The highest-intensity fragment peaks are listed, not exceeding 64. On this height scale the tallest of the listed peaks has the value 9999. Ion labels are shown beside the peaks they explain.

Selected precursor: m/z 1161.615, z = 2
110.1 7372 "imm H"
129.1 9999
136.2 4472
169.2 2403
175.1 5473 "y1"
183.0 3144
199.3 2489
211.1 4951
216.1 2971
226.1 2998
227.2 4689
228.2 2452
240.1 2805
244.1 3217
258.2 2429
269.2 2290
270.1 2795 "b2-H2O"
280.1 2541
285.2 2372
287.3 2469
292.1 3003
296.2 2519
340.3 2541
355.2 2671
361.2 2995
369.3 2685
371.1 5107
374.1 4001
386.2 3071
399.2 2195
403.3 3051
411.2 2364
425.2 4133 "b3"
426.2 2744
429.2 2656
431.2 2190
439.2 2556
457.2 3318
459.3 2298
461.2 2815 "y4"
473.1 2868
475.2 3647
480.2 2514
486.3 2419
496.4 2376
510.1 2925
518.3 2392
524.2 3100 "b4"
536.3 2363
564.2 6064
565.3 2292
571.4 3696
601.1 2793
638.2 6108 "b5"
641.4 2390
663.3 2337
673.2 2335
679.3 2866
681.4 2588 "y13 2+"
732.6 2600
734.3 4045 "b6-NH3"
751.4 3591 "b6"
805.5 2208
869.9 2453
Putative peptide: WTHVNIPLVVSTITGQDGQTR (90%)
Formula: C102H164N30O32
Theoretical neutral mass: 2321.2128 Da
Bond coverage: 7 of 20
Neutral mass: 2321.215 Da

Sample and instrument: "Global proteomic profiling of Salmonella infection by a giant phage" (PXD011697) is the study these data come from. The sample was prepared from Salmonella phage SPN3US. Conditions of this sample: material: cells; medium: M9CA medium with glucose. Cleavage enzyme: trypsin. Acquisition instrument: Orbitrap Fusion Lumos. Expect fragment mass errors of up to 0.5 m/z.